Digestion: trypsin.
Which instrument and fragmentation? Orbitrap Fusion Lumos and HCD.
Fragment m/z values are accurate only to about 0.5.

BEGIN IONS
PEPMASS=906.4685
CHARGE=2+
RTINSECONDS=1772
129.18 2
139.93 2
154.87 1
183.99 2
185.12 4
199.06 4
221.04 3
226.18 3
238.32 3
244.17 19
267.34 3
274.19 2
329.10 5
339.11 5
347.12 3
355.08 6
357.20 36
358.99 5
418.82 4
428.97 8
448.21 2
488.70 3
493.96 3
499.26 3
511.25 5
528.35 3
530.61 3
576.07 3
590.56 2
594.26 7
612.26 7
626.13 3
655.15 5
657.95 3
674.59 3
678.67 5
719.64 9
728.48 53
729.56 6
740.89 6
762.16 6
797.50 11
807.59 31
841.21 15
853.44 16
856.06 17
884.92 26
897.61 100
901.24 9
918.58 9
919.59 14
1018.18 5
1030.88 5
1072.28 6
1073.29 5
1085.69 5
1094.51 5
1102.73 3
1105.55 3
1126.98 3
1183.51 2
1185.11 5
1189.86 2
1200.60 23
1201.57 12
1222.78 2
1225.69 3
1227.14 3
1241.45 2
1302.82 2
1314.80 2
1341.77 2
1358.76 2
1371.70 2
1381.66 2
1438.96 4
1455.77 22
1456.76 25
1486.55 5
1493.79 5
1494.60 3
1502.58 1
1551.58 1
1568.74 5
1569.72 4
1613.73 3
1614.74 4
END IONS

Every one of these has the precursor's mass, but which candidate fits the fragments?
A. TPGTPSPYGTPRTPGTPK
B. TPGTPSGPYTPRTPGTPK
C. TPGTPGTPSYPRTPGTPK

Candidate C: TPGTPGTPSYPRTPGTPK. b and y ion matches: 12 for A, 12 for B and 15 for C.

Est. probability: 0.99
Fragment assignments:
244.17  y2
499.26  y5
853.44  y8
1200.60  y11
1358.76  y13
1455.77  y14
728.48  y14²⁺
1613.73  y16
807.59  y16²⁺
856.06  y17²⁺
199.06  b2
357.20  b4
511.25  b6
612.26  b7
1568.74  b16
129.18  y1-H2O
226.18  y2-H2O
1183.51  y11-NH3
719.64  y14-H2O²⁺
339.11  b4-H2O
594.26  b7-H2O
329.10  a4
897.61  prec-H2O²⁺
1201.57  y11 13C
1456.76  y14 13C
1569.72  b16 13C